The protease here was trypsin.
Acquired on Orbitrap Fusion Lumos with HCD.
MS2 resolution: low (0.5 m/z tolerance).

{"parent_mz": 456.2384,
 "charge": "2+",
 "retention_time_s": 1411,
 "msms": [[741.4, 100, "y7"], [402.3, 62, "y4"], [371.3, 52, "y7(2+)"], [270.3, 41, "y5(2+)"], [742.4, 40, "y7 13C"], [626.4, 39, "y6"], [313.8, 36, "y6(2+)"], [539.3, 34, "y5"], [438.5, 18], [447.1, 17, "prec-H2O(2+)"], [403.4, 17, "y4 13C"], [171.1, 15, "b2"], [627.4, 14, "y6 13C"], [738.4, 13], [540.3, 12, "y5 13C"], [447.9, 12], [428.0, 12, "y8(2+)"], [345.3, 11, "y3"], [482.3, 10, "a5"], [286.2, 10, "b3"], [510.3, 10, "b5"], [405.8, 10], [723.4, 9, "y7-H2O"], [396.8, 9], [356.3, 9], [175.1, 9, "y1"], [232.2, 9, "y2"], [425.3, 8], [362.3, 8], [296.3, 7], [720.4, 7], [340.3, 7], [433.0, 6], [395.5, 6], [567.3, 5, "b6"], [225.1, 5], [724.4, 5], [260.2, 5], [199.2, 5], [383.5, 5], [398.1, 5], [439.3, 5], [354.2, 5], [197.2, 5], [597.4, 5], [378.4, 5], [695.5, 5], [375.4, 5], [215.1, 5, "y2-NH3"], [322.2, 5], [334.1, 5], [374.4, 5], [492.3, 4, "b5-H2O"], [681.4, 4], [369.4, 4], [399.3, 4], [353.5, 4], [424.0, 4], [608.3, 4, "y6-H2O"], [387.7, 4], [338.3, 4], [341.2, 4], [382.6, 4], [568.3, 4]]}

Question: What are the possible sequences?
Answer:
1. GIDSHGIGR - 0.99